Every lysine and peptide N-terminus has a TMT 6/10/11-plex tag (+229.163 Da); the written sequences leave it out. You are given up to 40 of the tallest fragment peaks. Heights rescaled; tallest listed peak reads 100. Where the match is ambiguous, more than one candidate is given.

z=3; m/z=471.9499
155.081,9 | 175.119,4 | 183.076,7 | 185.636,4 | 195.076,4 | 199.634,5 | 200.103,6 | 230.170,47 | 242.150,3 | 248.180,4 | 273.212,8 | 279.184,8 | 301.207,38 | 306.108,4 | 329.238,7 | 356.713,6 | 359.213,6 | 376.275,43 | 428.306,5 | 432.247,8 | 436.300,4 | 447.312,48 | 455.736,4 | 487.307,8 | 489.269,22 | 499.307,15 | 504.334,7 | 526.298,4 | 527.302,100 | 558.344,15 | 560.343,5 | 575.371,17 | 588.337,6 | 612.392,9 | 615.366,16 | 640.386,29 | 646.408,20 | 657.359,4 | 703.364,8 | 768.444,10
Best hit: APELQAQAK
Certainty: very high, 99%
Modifications: only the fixed ones
Chemical formula: C57[13C]8H110N14[15N]2O18
Calculated monoisotopic mass: 1412.8393 Da
Explained intensity: 71%
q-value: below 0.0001
From protein: Apolipoprotein A-II (APOA2, P83704)
Species: Equus caballus
Ion assignments:
376.275	y1
447.312	y2
575.371	y3
646.408	y4
301.207	b1
527.302	b3
640.386	b4
768.444	b5
558.344	y3-17
273.212	a1
499.307	a3
612.392	a4
200.103	internal QA
242.150	internal LQ
230.170	cleaved tag

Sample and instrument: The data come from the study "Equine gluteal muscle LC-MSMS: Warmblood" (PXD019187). This one is from Equus caballus. The study asks which molecular changes drive myofibrillar myopathy (MFM) in Warmblood horses. Gluteus medius biopsies from 5 MFM and 4 control Warmblood horses were profiled by TMT10 quantitative proteomics alongside a separate mRNA-seq dataset. Experimental condition: strain: Warmblood; material: gluteus medius muscle; mixed groups: myofibrillar myopathy and control horses in one TMT10 set; extract: RIPA buffer protein extract, tryptic peptides. Proteolytic enzyme: trypsin. Mass spectrometer used: Q Exactive HF.